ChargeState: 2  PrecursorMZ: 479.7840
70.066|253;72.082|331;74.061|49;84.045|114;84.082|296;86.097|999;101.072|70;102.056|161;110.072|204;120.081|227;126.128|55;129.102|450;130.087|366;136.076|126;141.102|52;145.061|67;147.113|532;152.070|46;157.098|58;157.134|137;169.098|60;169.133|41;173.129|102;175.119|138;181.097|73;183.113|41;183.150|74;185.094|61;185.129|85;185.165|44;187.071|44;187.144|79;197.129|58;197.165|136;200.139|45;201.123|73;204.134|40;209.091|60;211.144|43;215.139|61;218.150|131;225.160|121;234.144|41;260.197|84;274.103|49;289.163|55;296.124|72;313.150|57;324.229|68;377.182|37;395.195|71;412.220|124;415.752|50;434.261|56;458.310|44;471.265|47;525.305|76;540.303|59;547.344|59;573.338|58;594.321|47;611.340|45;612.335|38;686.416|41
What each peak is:
147.113	y(1) +K
260.197	y(2) +L
434.261	y(4) +SS
547.344	y(5) +L
412.220	b(4)
525.305	b(5) +L
612.335	b(6) +S
129.102	y(1)-H2O
130.087	y(1)-NH3
395.195	b(4)-NH3
594.321	b(6)-H2O
471.265	precursor-NH3^2
324.229	internal-PLL
70.066	imm P
84.082	imm K-NH3
86.097	imm L/I
Best candidate: SNPLLSSLK 0.75; else PLNSITVSK 0.05; else something else 0.20
More than one peptide fits the precursor and some of the fragments.
Neutral mass: 957.553 Da

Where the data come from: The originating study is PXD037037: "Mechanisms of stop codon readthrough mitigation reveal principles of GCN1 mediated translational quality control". Species listed for the study: Caenorhabditis elegans and Homo sapiens. Protease for the digest: trypsin. Run on Q Exactive HF, fragmented with HCD.